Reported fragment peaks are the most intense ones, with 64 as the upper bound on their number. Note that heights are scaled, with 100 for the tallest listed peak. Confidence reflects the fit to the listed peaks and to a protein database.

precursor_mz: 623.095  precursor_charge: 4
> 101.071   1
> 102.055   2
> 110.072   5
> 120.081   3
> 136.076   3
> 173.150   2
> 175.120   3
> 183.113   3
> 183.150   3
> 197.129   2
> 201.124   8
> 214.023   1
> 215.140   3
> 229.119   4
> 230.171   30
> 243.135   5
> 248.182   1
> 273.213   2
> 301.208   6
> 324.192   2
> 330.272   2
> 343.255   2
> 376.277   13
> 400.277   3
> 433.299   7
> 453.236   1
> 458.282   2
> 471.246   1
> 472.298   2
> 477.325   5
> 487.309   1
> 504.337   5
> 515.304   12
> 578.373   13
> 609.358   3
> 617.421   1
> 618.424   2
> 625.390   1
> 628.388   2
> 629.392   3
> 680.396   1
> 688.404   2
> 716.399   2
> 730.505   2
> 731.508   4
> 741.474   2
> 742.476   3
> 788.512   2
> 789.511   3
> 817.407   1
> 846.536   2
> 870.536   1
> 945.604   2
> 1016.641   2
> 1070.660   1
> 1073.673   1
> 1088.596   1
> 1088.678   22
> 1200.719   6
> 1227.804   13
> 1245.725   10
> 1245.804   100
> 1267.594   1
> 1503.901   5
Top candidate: EVIEIEDASPTK(tmt)C(cam)PITTK(tmt), highly likely
Molecular formula: C103[13C]8H187N23[15N]2O36S
Calculated mass: 2488.3500 Da
Cleavages seen: 7 of 17
Protein match: Transcriptional regulator ATRX (ATRX, P46100)
Protein positions: 1519-1536
Species: Homo sapiens
Measured neutral mass: 2488.351 Da
Interpreted peaks: [(102.055, "a1+"), (201.124, "a2+"), (229.119, "b2+"), (230.171, "whole tag"), (324.192, "b3-H2O+"), (376.277, "y1+"), (453.236, "b4-H2O+"), (471.246, "b4+"), (477.325, "y2+"), (578.373, "y3+"), (788.512, "y5+"), (1503.901, "y9+")]

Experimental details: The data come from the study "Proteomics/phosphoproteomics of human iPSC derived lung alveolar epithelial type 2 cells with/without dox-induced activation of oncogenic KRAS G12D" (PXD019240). Species of origin: Homo sapiens. Sample details: strain: iPSC line with NKX2-1 GFP and SFTPC tdTomato reporters; material: iPSC-derived alveolar epithelial type 2 cells; genotype: doxycycline-inducible KRAS G12D in AAVS1; extract: whole proteome; tmt mix: doxycycline vs vehicle. Digestion protease: trypsin. Instrument for these spectra: Q Exactive HF-X. Peaks come from MaxQuant's processed lists, in which most multiply charged fragments are given as 1+.